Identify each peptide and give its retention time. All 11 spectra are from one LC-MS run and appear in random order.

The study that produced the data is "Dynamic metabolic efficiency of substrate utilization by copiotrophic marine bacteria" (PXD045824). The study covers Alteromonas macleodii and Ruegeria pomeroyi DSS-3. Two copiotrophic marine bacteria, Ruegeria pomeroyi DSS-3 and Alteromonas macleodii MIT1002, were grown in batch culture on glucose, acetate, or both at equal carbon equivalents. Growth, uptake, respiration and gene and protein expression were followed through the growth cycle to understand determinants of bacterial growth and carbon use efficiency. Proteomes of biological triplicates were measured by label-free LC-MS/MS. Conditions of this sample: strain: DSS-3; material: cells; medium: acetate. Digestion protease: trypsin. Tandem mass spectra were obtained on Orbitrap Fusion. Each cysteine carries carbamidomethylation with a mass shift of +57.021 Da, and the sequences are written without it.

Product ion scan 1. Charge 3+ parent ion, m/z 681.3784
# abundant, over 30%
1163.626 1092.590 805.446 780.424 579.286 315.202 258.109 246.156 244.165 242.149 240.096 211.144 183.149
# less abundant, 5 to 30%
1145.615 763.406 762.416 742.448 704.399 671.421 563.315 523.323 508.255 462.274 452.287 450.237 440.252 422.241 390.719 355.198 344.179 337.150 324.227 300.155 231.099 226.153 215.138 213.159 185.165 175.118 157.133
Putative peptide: EQPLLQAVASSLTELFAPK (99%)
Marked peaks:
244.165  y2
805.446  y7
240.096  b2-H2O
1163.626  y11
315.202  y3
780.424  b7
183.149  int PL-CO
211.144  int PL
1092.590  y10
242.149  int LQ
258.109  b2
452.287  int QPLL
523.323  int PLLQA
462.274  y4
450.237  b4-H2O
226.153  y2-H2O
704.399  y6
762.416  b7-H2O
324.227  int PLL
763.406  b7-NH3
337.150  b3-H2O
1145.615  y11-H2O
344.179  int LTE
563.315  b5-H2O
231.099  int TE
215.138  int LT
Recorded at 154.4 min

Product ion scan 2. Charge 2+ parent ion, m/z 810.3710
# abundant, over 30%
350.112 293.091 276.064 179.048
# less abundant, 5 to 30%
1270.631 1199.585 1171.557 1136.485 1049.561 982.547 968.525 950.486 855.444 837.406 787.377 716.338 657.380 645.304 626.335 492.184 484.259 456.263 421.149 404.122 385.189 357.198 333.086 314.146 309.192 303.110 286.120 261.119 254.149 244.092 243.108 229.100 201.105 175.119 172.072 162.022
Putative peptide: VGPMVKDQLCAAGNC (99%)
Marked peaks:
179.048  y1
293.091  y2
350.112  y3
276.064  y2-NH3
333.086  y3-NH3
385.189  b4
484.259  b5
421.149  y4
968.525  b9
254.149  b3
456.263  a5
357.198  a4
244.092  int DQ
229.100  int PM
303.110  int CAA
1199.585  b11
1136.485  y10
172.072  int GN
1270.631  b12
492.184  y5
286.120  int GPM
404.122  y4-NH3
855.444  b8
243.108  int AGN
314.146  int AAGN
201.105  int PM-CO
Recorded at 65.3 min

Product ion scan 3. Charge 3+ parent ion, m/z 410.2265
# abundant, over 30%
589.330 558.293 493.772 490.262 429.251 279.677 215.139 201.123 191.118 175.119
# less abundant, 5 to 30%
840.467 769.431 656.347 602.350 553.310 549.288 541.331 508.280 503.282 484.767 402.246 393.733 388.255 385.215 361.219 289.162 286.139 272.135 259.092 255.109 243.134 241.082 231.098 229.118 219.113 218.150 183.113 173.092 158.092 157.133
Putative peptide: IEEAIDRLNR (99%)
Marked peaks:
558.293  y9++
493.772  y8++
201.123  int ID-CO
279.677  y4++
429.251  y7++
175.119  y1
215.139  a2
656.347  y5-NH3
549.288  y9-H2O++
229.118  int ID
484.767  y8-H2O++
243.134  b2
402.246  y3
769.431  y6-NH3
231.098  int EE-CO
840.467  y7-NH3
259.092  int EE
385.215  y3-NH3
158.092  y1-NH3
241.082  int EE-H2O
393.733  y6++
289.162  y2
272.135  y2-NH3
Recorded at 55.1 min

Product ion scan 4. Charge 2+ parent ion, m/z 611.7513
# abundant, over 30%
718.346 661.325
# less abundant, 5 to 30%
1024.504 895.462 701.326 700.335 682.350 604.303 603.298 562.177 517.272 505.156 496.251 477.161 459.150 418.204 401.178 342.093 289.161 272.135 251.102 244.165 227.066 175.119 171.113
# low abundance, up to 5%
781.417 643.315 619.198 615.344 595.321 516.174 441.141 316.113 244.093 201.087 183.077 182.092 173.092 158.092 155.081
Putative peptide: (pyro)-QDDYGGSVENR (99%)
Marked peaks:
718.346  y7
661.325  y6
289.161  y2
418.204  y3
604.303  y5
517.272  y4
175.119  y1
477.161  a4
342.093  b3
700.335  y7-H2O
562.177  b5
272.135  y2-NH3
505.156  b4
227.066  b2
701.326  y7-NH3
401.178  y3-NH3
158.092  y1-NH3
244.093  int EN
643.315  y6-H2O
619.198  b6
Probably mixed in: QAENVSVYSAR [z=2] - y4 496.251, y5 595.321, y6 682.350, y7 781.417, y8 895.462, y9 1024.504
Recorded at 50.0 min

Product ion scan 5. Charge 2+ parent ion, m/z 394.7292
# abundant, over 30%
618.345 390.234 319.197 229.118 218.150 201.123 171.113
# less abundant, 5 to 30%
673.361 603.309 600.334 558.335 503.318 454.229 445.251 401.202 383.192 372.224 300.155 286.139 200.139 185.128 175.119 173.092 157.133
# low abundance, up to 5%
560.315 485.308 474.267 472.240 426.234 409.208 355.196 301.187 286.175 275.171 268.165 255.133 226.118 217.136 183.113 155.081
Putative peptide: GIDLATAK (99%)
Marked peaks:
618.345  y6
319.197  y3
201.123  y2-NH3
229.118  int ID
218.150  y2
390.234  y4
171.113  b2
503.318  y5
300.155  int DLA
286.139  b3
401.202  int DLAT
600.334  y6-H2O
372.224  y4-H2O
157.133  int LA-CO
173.092  int AT
185.128  int LA
200.139  y2-H2O
155.081  int AT-H2O
268.165  int LAT-H2O
286.175  int LAT
485.308  y5-H2O
301.187  y3-H2O
Recorded at 49.3 min

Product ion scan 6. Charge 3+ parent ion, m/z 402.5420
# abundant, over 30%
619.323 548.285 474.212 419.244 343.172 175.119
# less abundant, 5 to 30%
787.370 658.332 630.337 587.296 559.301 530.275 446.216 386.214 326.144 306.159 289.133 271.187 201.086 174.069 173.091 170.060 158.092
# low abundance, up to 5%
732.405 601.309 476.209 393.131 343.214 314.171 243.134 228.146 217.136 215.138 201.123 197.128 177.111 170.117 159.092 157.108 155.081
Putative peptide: RADMLAELMR (99%)
Marked peaks:
343.172  b3
474.212  b4
619.323  y5
175.119  y1
419.244  y3
548.285  y4
587.296  b5
306.159  y2
559.301  a5
289.133  y2-NH3
201.086  int AE
530.275  y4-H2O
658.332  b6
630.337  a6
173.091  int AE-CO
326.144  b3-NH3
446.216  a4
158.092  y1-NH3
787.370  b7
243.134  int EL
601.309  y5-H2O
732.405  y6
228.146  b2
215.138  int EL-CO
314.171  int LAE
157.108  y1-H2O
Recorded at 94.5 min

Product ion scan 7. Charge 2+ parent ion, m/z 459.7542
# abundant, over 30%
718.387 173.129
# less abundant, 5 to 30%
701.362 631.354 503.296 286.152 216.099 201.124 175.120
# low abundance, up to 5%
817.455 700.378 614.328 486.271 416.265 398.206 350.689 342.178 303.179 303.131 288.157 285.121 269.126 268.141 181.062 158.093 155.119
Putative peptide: TVSQSIQR (99%)
Marked peaks:
173.129  a2
718.387  y6
503.296  y4
201.124  b2
175.120  y1
631.354  y5
286.152  y2-NH3
216.099  int SQ
701.362  y6-NH3
416.265  y3
303.179  y2
614.328  y5-NH3
285.121  int SQS-H2O
700.378  y6-H2O
303.131  int SQS
398.206  b4-H2O
288.157  b3
817.455  y7
350.689  y6-H2O++
486.271  y4-NH3
158.093  y1-NH3
Recorded at 33.9 min

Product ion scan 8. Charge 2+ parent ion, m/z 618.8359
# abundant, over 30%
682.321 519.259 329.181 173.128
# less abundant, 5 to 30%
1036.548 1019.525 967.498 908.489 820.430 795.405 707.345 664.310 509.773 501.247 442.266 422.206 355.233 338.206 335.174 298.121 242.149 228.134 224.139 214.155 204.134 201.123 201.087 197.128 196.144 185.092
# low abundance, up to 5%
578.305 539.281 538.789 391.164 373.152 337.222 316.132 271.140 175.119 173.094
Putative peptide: TVQLLYPSMGK (99%)
Marked peaks:
519.259  y5
173.128  a2
682.321  y6
329.181  b3
201.123  b2
795.405  y7
509.773  y9-H2O++
908.489  y8
335.174  y3
214.155  int QL-CO
204.134  y2
242.149  int QL
1036.548  y9
1019.525  y9-NH3
422.206  y4
501.247  y5-H2O
355.233  int QLL
442.266  b4
228.134  int VQ
664.310  y6-H2O
298.121  int PSM-H2O
185.092  int PS
373.152  int PSMG
316.132  int PSM
Recorded at 86.7 min

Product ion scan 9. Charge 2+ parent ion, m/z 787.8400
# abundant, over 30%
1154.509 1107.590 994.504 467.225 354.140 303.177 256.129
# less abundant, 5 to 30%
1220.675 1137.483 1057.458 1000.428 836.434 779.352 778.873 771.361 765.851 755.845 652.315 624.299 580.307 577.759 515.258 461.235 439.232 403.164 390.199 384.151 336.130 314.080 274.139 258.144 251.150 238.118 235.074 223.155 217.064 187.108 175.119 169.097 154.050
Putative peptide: VSSM(ox)PGNDFYANEK (99%)
Marked peaks:
1154.509  y10
256.129  b3-H2O
577.759  y10++
403.164  b4-H2O
461.235  y4
384.151  int PGND
624.299  y5
771.361  y6
1057.458  y9
1137.483  y10-NH3
274.139  b3
187.108  b2
390.199  y3
1000.428  y8
755.845  p-CH4SO++
169.097  b2-H2O
258.144  y2-H2O
Probably mixed in: SEHILGTALHPDQR [z=2] - y1 175.119, y2 303.177, b3 354.140, b4 467.225, y4 515.258, b5 580.307, y5 652.315, y7 836.434, y9 994.504, y10 1107.590, y11 1220.675
Recorded at 56.1 min

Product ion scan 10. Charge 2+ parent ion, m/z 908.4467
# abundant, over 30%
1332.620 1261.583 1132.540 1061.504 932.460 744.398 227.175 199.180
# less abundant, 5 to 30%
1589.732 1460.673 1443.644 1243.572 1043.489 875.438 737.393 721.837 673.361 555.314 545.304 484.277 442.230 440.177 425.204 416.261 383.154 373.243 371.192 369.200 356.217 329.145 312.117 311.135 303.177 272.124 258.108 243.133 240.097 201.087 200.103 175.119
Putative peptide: LLEQAEAEGMAQELGAR (99%)
Marked peaks:
932.460  y9
1132.540  y11
1261.583  y12
1332.620  y13
1061.504  y10
199.180  a2
227.175  b2
744.398  y7
240.097  int EQ-H2O
303.177  y3
258.108  int EQ
416.261  y4
311.135  int EQA-H2O
329.145  int EQA
175.119  y1
673.361  y6
356.217  b3
1460.673  y14
875.438  y8
201.087  int AE
545.304  y5
371.192  int LEQ
1589.732  y15
243.133  int LE
442.230  int LEQA
555.314  b5
484.277  b4
200.103  int QA
1443.644  y14-NH3
1243.572  y12-H2O
1043.489  y10-H2O
272.124  int AEA
721.837  y14-H2O++
Recorded at 96.5 min

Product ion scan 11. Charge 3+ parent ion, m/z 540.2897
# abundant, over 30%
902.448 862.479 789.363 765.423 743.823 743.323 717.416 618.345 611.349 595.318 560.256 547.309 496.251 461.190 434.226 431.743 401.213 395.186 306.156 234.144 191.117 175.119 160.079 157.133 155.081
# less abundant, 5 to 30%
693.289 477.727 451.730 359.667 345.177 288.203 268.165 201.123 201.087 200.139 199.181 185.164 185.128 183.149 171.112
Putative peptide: DAHHVTGALVALAESK (99%)
Marked peaks:
618.345  y6
789.363  b8
234.144  y2
434.226  y4
547.309  y5
717.416  y7
902.448  b9
395.186  b8++
560.256  b5
461.190  b4
359.667  b7++
345.177  y3-H2O
451.730  b9++
Recorded at 85.1 min